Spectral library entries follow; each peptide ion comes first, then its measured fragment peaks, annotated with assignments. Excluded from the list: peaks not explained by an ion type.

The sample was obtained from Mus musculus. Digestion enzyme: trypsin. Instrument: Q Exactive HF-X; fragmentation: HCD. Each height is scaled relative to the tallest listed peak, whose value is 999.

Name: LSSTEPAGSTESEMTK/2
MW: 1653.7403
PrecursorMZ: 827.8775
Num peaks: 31
147.113 29 y1
169.097 36 internal PA
171.076 91 internal ST-H2O
173.129 59 a2
183.113 40 b2-H2O
189.087 30 internal ST
201.124 123 b2
213.087 49 internal TE-H2O
231.098 65 internal TE
270.145 88 b3-H2O
300.119 96 internal STE-H2O
318.130 41 internal STE
371.193 108 b4-H2O
405.162 84 internal SSTE
490.251 51 a5
500.236 78 b5-H2O
518.247 48 b5
569.258 210 y11(2+)
595.276 87 y5
724.317 36 y6
825.364 59 y7
912.395 51 y8
969.418 158 y9
1040.456 95 y10
1119.497 54 y11-H2O
1137.509 999 y11
1248.541 32 y12-H2O
1266.552 59 y12
1367.596 29 y13
1454.625 28 y14
1541.666 10 y15
Estimated probability: 0.99

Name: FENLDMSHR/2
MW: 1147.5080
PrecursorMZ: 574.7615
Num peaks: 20
84.045 77 Imm-E-H2O
86.097 580 Imm-L/I
87.056 120 Imm-N
88.040 117 Imm-D
110.072 279 Imm-H
120.081 999 Imm-F
175.119 645 y1
249.123 481 a2
277.118 255 b2
391.162 116 b3
399.212 115 y3
492.228 39 y8-H2O(2+)
530.245 201 y4
628.250 23 y5-NH3
645.272 253 y5
758.363 111 y6
855.383 46 y7-NH3
872.403 309 y7
984.422 23 y8-NH3
1001.451 48 y8
Estimated probability: 0.99

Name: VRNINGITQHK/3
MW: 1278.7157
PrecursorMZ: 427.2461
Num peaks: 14
110.072 442 Imm-H
129.102 999 y1-H2O
147.113 299 y1
266.161 214 y2-H2O
284.171 291 y2
367.171 117 internal TQH
370.221 211 b3
483.302 152 b4
513.277 483 y4
579.326 116 b5-H2O
626.369 129 y5
654.366 421 b6
683.387 111 y6
797.424 36 y7
Estimated probability: 0.99

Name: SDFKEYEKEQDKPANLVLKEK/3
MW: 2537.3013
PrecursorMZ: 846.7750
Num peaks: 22
175.072 67 a2
258.145 243 y2-H2O
283.141 153 internal PAN
350.141 104 b3
404.251 252 y3
478.228 105 b4
506.315 178 y9(2+)
517.336 169 y4
570.364 169 y10(2+)
607.271 241 b5
616.402 92 y5
764.351 533 b12(2+)
779.424 398 y19(3+)
848.408 865 b14(2+)
1011.632 999 y9
1132.088 90 b19(2+)
1139.725 137 y10
1156.507 78 b9
1168.610 103 y19(2+)
1254.750 102 y11
1399.606 175 b11
1527.712 89 b12
Estimated probability: 0.99